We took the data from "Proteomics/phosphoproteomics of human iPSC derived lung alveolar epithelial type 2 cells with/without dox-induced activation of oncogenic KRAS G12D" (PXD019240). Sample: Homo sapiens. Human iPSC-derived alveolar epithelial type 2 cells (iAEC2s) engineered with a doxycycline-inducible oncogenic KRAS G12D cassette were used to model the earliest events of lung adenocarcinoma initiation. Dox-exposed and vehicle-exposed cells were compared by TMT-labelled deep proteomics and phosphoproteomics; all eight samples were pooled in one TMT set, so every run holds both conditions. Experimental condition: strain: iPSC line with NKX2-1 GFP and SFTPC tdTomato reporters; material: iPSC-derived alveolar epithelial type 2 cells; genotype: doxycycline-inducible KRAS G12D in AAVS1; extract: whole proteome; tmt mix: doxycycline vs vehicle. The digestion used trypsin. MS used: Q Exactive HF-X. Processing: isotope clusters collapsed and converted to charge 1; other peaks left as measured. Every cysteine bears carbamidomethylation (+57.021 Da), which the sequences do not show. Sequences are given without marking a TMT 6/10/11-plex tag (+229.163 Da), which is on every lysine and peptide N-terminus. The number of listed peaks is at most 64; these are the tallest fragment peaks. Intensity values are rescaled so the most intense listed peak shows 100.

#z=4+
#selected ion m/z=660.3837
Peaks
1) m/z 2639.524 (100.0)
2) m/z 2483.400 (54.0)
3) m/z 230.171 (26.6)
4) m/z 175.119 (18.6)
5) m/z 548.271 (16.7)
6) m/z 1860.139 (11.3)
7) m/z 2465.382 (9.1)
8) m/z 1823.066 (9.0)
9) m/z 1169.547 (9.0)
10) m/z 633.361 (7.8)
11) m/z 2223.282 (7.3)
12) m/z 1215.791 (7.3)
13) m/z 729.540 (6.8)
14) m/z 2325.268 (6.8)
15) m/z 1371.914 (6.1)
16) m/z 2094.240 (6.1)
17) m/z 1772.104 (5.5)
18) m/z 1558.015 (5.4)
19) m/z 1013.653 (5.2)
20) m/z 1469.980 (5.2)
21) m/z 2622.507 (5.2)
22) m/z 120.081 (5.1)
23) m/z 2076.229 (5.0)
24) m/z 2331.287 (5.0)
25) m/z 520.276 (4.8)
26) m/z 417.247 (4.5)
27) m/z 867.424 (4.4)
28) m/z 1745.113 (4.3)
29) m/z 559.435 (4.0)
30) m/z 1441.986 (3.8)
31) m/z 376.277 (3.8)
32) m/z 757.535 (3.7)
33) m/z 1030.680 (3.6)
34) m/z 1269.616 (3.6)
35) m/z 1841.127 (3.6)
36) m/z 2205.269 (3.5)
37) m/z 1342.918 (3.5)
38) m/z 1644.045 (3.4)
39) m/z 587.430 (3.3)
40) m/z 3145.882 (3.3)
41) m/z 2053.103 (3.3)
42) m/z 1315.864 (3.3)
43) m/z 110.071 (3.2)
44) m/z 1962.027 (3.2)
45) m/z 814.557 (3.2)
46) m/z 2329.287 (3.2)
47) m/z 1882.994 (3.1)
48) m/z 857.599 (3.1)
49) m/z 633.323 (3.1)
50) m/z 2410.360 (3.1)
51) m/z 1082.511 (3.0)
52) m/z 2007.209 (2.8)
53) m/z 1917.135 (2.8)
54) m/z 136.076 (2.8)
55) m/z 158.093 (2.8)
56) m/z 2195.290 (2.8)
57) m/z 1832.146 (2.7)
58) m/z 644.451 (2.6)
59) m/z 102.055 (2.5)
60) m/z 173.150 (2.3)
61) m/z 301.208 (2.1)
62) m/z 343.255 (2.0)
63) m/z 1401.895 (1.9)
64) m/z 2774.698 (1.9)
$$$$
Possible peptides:
  KGLGAQKVSSQSFSEIER (confidence 99%)
Chemical formula: C107[13C]12H199N28[15N]3O35
Theoretical neutral mass: 2637.5058 Da
Precursor mass error: -0.1 ppm
Matched intensity: 28%
Bonds covered: 12 of 17
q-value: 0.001
Protein match: ADP-ribosylation factor GTPase-activating protein 2 (ARFGAP2, Q8N6H7)
Location: 229-246
Species: Homo sapiens
Precursor neutral mass: 2637.506 Da
Stretches of unproven order: A5-Q6, K7-V8, S12-F13, S14-E15, I16-E17
Peak annotations: y(1) (175.119); y(3) (417.247); y(5) (633.323); y(7) (867.424); y(9) (1082.511); y(10) (1169.547); b(1) (587.430); b(2) (644.451); b(3) (757.535); b(4) (814.557); b(6) (1013.653); b(8) (1469.980); b(10) (1644.045); b(11) (1772.104); y(1)-NH3 (158.093); b(12)-H2O (1841.127); b(15)-NH3 (2205.269); a(1) (559.435); a(3) (729.540); a(8) (1441.986); imm. E (102.055); imm. F (120.081); tag ion (230.171)